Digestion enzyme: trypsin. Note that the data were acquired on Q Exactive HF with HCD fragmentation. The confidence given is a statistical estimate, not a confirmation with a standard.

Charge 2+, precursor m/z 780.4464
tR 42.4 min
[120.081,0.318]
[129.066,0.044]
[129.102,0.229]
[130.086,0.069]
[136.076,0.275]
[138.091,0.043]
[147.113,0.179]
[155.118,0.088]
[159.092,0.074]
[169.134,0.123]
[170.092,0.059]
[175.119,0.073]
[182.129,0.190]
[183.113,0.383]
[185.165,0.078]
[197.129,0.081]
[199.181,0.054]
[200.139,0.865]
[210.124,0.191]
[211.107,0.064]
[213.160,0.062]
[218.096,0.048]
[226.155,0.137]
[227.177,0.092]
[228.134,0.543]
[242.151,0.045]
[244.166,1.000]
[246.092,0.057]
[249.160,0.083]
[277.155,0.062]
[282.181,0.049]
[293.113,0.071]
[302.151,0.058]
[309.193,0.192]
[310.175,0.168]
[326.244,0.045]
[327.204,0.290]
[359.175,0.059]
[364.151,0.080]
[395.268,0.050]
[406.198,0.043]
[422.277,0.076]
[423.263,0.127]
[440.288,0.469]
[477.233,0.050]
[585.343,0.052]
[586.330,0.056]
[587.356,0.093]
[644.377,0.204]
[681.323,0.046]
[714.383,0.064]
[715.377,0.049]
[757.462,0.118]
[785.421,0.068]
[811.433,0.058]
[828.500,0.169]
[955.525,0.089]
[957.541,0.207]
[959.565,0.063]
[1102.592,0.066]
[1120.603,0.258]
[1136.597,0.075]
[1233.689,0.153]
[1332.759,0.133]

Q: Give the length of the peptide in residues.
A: Residues: 14.

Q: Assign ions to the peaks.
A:
147.113	y1 +K
244.166	y2 +P
587.356	y5 +FPV
644.377	y6 +G
757.462	y7 +L
828.500	y8 +A
957.541	y9 +E
1233.689	y11 +LY
1332.759	y12 +V
228.134	b2 +QV
327.204	b3 +V
440.288	b4 +L
1120.603	b10
129.102	y1-H2O
130.086	y1-NH3
226.155	y2-H2O
210.124	b2-H2O
211.107	b2-NH3
309.193	b3-H2O
310.175	b3-NH3
422.277	b4-H2O
423.263	b4-NH3
585.343	b5-H2O
586.330	b5-NH3
714.383	b6-H2O
785.421	b7-H2O
955.525	b9-H2O
1102.592	b10-H2O
200.139	a2
169.134	int(PV-CO)
185.165	int(VL-CO)
197.129	int(PV)
213.160	int(VL)
242.151	int(ALG)
249.160	int(LY-CO)
277.155	int(LY)
293.113	int(YE)
302.151	int(GFP)
364.151	int(YEA)
406.198	int(LYE)
477.233	int(LYEA)
120.081	imm F
136.076	imm Y

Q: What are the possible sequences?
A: QVVLYEALGFPVPK - 99%